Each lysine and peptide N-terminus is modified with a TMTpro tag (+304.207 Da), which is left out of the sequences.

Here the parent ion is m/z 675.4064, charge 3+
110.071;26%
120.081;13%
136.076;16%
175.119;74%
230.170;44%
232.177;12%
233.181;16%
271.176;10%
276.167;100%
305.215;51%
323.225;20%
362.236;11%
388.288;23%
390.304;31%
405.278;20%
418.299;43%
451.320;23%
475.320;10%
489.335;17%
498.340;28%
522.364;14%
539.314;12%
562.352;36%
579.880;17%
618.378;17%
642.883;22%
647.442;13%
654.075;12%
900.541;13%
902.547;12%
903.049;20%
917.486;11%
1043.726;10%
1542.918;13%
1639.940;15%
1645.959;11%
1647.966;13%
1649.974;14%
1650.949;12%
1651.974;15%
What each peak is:
- y1, 175.119
- y2-NH3, 271.176
- intact tag, 305.215
- a1, 390.304
- b1, 418.299
- b2, 489.335
- y4, 498.340
- y6++, 522.364
- y7++, 579.880
- b3, 618.378
- prec-CH4SO+++, 654.075
- b6-CH4SO, 917.486
- y6, 1043.726
- y11-CH4SO, 1542.918
Candidates, best first:
- IAEM(+15.99)TDIKPILR | 0.99
Calculated mass: 2023.1997 Da
Mass error: -1.1 ppm
Explained intensity: 39%
Cleavages seen: 7 of 11
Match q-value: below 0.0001
Species: Homo sapiens
Order not fixed by the main ion series: M4-T5, I7-K8, P9-L11

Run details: Sample from Homo sapiens. Sample conditions: strain: LNCaP; material: nuclear lysate. The protein sample was treated with trypsin for digestion. Tandem mass spectra were obtained on Orbitrap Exploris 480 by means of HCD fragmentation.